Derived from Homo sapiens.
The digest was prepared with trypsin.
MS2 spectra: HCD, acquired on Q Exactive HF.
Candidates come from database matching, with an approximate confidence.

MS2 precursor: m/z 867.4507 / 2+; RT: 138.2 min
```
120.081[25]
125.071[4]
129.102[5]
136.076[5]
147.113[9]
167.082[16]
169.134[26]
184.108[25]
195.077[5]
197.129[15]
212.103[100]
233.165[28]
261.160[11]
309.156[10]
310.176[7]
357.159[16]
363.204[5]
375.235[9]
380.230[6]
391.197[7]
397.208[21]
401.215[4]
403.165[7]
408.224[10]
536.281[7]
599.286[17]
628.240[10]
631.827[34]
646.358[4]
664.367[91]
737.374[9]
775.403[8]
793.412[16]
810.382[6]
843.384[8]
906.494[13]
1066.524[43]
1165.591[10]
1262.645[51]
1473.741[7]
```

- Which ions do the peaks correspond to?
  * 147.113 = y1
* 310.176 = y2
* 397.208 = y3
* 664.367 = y6
* 793.412 = y7
* 906.494 = y8
* 1066.524 = y9
* 1165.591 = y10
* 1262.645 = y11
* 631.827 = y11^2
* 1473.741 = y13
* 737.374 = y13^2
* 261.160 = b2
* 129.102 = y1-H2O
* 646.358 = y6-H2O
* 775.403 = y7-H2O
* 233.165 = a2
* 169.134 = int. PV-CO
* 184.108 = int. PN-CO
* 197.129 = int. PV
* 212.103 = int. PN
* 309.156 = int. PNP
* 357.159 = int. PVC(+57.02)
* 403.165 = int. C(+57.02)LE
* 408.224 = int. PNPV
* 599.286 = int. PVC(+57.02)LE
* 120.081 = imm F
* 136.076 = imm Y

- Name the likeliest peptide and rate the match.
  IFPNPVC(+57.02)LEPGISYK
Estimated confidence: near certain
Alternative assignments: -

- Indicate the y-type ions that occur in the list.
  y1, y2, y3, y6, y7, y8, y9, y10, y11 and y13.

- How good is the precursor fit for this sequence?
  The theoretical value, m/z 867.4502, yields a relative error of +0.6 ppm.